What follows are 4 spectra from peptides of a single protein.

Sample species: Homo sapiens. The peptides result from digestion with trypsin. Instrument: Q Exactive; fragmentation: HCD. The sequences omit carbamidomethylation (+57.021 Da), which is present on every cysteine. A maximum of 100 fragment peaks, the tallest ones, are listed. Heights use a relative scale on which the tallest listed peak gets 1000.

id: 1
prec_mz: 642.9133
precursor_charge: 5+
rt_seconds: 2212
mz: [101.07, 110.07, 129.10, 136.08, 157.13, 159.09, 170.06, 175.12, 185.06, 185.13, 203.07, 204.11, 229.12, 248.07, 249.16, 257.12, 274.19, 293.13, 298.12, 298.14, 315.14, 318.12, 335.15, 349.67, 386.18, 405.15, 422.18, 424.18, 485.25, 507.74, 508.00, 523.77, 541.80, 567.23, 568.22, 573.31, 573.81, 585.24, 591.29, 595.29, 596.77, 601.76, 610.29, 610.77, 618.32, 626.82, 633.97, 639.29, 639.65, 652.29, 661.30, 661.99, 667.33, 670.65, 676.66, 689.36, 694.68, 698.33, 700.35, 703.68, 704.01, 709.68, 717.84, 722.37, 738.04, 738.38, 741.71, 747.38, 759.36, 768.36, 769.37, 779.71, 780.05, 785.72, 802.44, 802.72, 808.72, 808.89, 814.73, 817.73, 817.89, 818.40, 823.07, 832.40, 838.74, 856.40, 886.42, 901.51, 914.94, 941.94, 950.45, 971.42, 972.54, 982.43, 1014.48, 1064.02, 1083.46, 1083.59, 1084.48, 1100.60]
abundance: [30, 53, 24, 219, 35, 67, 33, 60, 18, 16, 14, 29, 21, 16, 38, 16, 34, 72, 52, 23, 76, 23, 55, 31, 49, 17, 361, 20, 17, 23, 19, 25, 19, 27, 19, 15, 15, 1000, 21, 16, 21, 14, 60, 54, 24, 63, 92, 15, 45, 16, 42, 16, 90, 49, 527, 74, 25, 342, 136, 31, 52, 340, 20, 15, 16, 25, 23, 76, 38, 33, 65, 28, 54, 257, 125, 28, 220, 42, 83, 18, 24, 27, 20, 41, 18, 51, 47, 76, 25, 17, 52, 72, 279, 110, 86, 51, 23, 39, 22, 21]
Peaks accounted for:
mz,ion
175.12,y1
335.15,y2
422.18,y3
585.24,y4
293.13,y4 2+
698.33,y5
349.67,y5 2+
769.37,y6
856.40,y7
971.42,y8
595.29,b5
982.43,b9
610.77,b11 2+
661.30,b12 2+
717.84,b13 2+
768.36,b14 2+
817.89,b15 2+
886.42,b16 2+
591.29,b16 3+
914.94,b17 2+
610.29,b17 3+
950.45,b18 2+
633.97,b18 3+
1014.48,b19 2+
676.66,b19 3+
1064.02,b20 2+
709.68,b20 3+
747.38,b21 3+
785.72,b22 3+
814.73,b23 3+
318.12,y2-NH3
405.15,y3-NH3
567.23,y4-H2O
568.22,y4-NH3
601.76,b11-H2O 2+
652.29,b12-H2O 2+
759.36,b14-H2O 2+
808.89,b15-H2O 2+
941.94,b18-NH3 2+
157.13,internal AI-CO
185.06,internal DS-H2O
185.13,internal AI
203.07,internal DS
229.12,internal LD
248.07,internal SC
257.12,internal GAQ
101.07,Q immonium
110.07,H immonium
136.08,Y immonium
818.40,b15 2+ isotope
ID: RHETASQGDTHTLTVHGAQVLDSAIYSCR
Assignment confidence: 0.99
Probably mixed in: WQAVLAQTDVR (2+), giving y2 274.19, b2 315.14, b3 386.18, b4 485.25, y5 618.32, y6 689.36, y7 802.44, y8 901.51, y9 972.54, y10 1100.60

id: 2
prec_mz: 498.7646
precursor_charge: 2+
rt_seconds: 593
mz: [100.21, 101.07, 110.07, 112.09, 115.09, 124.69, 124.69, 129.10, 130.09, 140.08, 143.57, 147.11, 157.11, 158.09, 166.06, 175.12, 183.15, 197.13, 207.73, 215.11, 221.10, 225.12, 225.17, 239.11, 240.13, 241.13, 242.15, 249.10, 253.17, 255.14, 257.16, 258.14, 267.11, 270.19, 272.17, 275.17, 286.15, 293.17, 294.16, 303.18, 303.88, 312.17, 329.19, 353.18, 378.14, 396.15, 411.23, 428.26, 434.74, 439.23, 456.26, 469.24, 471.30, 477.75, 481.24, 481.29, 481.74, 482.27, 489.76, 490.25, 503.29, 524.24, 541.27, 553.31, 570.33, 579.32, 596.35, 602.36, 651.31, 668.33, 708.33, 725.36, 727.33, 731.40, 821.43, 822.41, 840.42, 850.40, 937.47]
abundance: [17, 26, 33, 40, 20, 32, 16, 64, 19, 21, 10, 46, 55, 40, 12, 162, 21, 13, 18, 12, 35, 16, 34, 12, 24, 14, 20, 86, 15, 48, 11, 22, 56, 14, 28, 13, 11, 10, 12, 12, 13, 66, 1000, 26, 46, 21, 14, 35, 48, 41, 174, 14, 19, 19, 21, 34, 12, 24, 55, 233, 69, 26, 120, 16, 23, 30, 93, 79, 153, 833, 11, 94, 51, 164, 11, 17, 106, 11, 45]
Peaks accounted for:
mz,ion
175.12,y1
272.17,y2
329.19,y3
541.27,y5
727.33,y7
840.42,y8
270.19,b2
456.26,b4
553.31,b5
668.33,b6
725.36,b7
822.41,b8
157.11,y1-H2O
158.09,y1-NH3
255.14,y2-NH3
312.17,y3-NH3
524.24,y5-NH3
253.17,b2-NH3
439.23,b4-NH3
651.31,b6-NH3
708.33,b7-NH3
428.26,a4
489.76,precursor-H2O 2+
490.25,precursor-NH3 2+
112.09,R-NH3 immonium
ID: RLGEPDGPR
Assignment confidence: 0.99

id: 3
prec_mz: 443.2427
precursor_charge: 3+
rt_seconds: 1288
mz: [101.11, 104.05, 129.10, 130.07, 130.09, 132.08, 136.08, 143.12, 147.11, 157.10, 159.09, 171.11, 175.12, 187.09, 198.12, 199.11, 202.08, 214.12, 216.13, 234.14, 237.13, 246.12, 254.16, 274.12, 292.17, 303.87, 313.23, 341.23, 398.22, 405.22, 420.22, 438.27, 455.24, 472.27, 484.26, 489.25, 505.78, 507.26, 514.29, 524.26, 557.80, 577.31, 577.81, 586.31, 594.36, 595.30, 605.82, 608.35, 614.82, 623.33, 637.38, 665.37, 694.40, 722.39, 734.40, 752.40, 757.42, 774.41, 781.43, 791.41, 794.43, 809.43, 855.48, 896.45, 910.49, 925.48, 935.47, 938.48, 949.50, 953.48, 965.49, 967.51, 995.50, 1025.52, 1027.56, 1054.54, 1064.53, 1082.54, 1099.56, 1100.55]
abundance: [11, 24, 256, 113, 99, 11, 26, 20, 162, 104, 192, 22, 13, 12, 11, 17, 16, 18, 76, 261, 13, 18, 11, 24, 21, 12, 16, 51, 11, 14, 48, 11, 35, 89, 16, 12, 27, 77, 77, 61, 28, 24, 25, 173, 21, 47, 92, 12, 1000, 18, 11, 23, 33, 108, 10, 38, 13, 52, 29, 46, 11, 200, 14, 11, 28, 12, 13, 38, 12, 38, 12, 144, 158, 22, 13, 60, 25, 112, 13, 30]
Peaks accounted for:
mz,ion
147.11,y1
234.14,y2
420.22,y3
507.26,y4
774.41,y7
1027.56,y9
514.29,y9 2+
557.80,y10 2+
586.31,y11 2+
614.82,y12 2+
157.10,b2
214.12,b3
722.39,b8
130.09,y1-NH3
216.13,y2-H2O
489.25,y4-H2O
505.78,y9-NH3 2+
577.31,y11-H2O 2+
605.82,y12-H2O 2+
129.10,a2
694.40,a8
143.12,internal AV-CO
171.11,internal AV
202.08,internal GGS
246.12,internal SW-CO
254.16,internal PR
274.12,internal SW
398.22,internal GSPR
608.35,internal PRPAVS
101.11,K immonium
159.09,W immonium
577.81,y11-H2O 2+ isotope
ID: VGGSPRPAVSWSK
Assignment confidence: 0.99

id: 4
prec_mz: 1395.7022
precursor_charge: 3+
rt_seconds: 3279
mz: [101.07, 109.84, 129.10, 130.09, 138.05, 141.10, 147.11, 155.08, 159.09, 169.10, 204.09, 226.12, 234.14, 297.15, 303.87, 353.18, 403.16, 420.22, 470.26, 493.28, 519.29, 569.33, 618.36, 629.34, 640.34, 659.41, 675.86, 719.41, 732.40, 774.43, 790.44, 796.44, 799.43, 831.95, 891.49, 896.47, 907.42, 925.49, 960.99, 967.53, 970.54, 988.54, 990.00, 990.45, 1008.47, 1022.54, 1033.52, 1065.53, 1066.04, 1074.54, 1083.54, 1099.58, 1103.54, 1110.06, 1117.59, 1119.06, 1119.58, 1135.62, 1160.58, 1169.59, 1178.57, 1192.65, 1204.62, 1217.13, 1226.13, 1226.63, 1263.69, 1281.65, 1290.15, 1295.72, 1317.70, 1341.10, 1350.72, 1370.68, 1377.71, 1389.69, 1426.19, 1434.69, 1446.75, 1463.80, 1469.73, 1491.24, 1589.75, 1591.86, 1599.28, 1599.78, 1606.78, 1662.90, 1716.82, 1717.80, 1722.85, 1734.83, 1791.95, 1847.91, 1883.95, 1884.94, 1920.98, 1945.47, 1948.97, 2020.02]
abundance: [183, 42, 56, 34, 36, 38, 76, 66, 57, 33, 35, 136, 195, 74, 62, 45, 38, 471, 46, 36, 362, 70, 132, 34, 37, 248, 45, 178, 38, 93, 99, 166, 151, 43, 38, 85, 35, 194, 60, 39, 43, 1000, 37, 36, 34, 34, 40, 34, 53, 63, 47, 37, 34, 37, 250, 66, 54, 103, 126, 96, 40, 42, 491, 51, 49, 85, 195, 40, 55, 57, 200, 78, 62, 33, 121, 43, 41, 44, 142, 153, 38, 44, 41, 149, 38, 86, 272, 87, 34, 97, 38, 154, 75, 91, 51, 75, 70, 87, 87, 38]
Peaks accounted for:
mz,ion
147.11,y1
234.14,y2
420.22,y3
519.29,y4
618.36,y5
719.41,y6
790.44,y7
891.49,y8
988.54,y9
1117.59,y10
1204.62,y11
1317.70,y12
1446.75,y13
1606.78,y14
1734.83,y15
1847.91,y16
1948.97,y17
2020.02,y18
169.10,b2
297.15,b3
493.28,b5
640.34,b6
796.44,b7
925.49,b8
1022.54,b9
1135.62,b10
1263.69,b11
1350.72,b12
675.86,b12 2+
1463.80,b13
732.40,b13 2+
1591.86,b14
1662.90,b15
831.95,b15 2+
1791.95,b16
896.47,b16 2+
1920.98,b17
960.99,b17 2+
1083.54,b20 2+
1119.06,b21 2+
1169.59,b22 2+
1226.13,b23 2+
1290.15,b24 2+
1434.69,b26 2+
1491.24,b27 2+
1599.28,b29 2+
129.10,y1-H2O
130.09,y1-NH3
970.54,y9-H2O
1099.58,y10-H2O
1589.75,y14-NH3
1716.82,y15-H2O
1717.80,y15-NH3
1074.54,b20-H2O 2+
1110.06,b21-H2O 2+
1160.58,b22-H2O 2+
1217.13,b23-H2O 2+
1281.65,b24-NH3 2+
141.10,a2
1389.69,precursor-H2O 3+
226.12,internal PQ
403.16,internal CEL
470.26,internal PTATV
569.33,internal PTATVV
629.34,internal PVFRE
101.07,Q immonium
159.09,W immonium
1226.63,b23 2+ isotope
1599.78,b29 2+ isotope
ID: APQPVFREPLQSLQAEEGSTATLQCELSEPTATVVWSK
Assignment confidence: 0.99

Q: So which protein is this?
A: Obscurin (OBSCN, Q5VST9).